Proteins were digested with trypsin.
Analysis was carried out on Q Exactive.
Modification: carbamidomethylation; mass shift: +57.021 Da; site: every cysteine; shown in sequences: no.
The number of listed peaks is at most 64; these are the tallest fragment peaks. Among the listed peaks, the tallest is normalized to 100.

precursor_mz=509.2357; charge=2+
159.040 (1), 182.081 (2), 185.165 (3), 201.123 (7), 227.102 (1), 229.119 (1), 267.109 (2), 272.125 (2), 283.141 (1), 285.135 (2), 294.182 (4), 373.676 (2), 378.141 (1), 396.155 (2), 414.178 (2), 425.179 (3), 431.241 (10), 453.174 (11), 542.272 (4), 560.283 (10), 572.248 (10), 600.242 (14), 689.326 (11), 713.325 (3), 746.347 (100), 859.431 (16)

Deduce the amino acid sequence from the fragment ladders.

The neutral mass of the precursor (m/z 509.2357, 2+) is 1016.457 Da.

y ladder, starting at 19.018 for water plus a proton, read from the C-terminus:
y2 294.182: +275.164 = possibly F + K
y3 431.241: +137.059 = H
y4 560.283: +129.042 = E
y5 689.326: +129.043 = E
y6 746.347: +57.021 = G
y7 859.431: +113.084 = L/I
Difference between MH+ and the last y ion: 158.03 = D with the terminal +43.01

b series, reading in from the N-terminus, initial value a proton (1.007):
b1 159.040: +158.033 = D with the terminal +43.01
b2 272.125: +113.085 = L/I

Reading, N- to C-terminus: [Carbamyl]-DLGEEH[275.164] (unresolved stretches are given as masses). Each L may be isoleucine.

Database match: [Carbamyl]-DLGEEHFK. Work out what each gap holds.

275.164 = FK (calculated 275.163)
Its calculated mass is 1016.456 Da, and the precursor gives 1016.457.

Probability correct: 90%
Assigned peaks: 159.040 -> b1 | 267.109 -> EH internal | 272.125 -> b2 | 285.135 -> HF internal | 294.182 -> y2 | 373.676 -> y6 2+ | 378.141 -> EEH-H2O internal | 396.155 -> EEH internal | 414.178 -> EHF internal | 431.241 -> y3 | 453.174 -> GEEH internal | 542.272 -> y4-H2O | 560.283 -> y4 | 689.326 -> y5 | 746.347 -> y6 | 859.431 -> y7